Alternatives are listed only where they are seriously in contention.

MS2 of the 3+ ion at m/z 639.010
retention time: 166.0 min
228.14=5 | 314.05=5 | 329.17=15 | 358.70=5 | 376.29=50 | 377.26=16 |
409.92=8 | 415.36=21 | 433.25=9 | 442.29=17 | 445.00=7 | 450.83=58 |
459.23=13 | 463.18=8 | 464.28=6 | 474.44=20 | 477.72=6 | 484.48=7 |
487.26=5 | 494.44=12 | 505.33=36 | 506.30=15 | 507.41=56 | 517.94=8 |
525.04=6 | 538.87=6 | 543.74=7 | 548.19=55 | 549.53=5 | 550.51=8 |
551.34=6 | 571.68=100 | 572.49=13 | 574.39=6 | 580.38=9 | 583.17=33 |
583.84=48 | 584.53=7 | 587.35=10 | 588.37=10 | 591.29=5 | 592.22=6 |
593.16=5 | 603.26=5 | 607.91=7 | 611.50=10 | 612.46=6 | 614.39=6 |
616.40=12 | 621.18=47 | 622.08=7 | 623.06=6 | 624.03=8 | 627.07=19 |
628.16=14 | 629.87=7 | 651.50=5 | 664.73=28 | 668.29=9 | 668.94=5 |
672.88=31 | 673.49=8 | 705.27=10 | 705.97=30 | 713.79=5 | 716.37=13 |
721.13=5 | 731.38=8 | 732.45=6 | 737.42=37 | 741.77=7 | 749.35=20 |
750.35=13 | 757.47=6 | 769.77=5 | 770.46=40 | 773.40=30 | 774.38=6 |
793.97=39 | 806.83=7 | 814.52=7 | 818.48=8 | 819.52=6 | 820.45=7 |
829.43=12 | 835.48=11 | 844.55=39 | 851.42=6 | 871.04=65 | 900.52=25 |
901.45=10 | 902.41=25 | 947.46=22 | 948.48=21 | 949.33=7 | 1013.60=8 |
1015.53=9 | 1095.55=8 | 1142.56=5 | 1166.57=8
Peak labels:
228.14	y2-18
329.17	y3
442.29	y4
459.23	b2
507.41	b7^2
571.68	b8^2
588.37	b3
664.73	y12^2
672.88	b10^2
716.37	b4
737.42	b11^2
773.40	y7
774.38	y7 iso1
793.97	b12^2
829.43	b5
835.48	b13^2
871.04	b14^2
900.52	b6
901.45	b6 iso1
902.41	y8
1013.60	b7
1015.53	y9
1142.56	b8
Leading candidate: (+229.16)-TQEQLALEMAELT(-18.01)AR (85%); else none of these (15%)
Mods: a TMT 6/10/11-plex tag on the N-terminus and dehydration on T13 | Calculated monoisotopic mass: 1914.0084 Da | Cleavages seen: 12 of 14 | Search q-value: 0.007 | Protein: Moesin (MSN, P26038) | Species: Homo sapiens | Order taken from the database: T1-Q2, M9-A10

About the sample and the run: Sample organism: Homo sapiens. Conditions of this sample: run type: fraction series; strain: Jurkat; material: cells; health: T-cell acute lymphoblastic leukemia cell line; time: 4 hours; tmt channels: vehicle (DMSO) x3, ALV1 1 µM, ALV2 1 µM; fraction: 3. Cleaved with trypsin. The fragmentation method was CID, and the measurements were made on Orbitrap Fusion Lumos. Expect fragment mass errors of up to 0.5 m/z.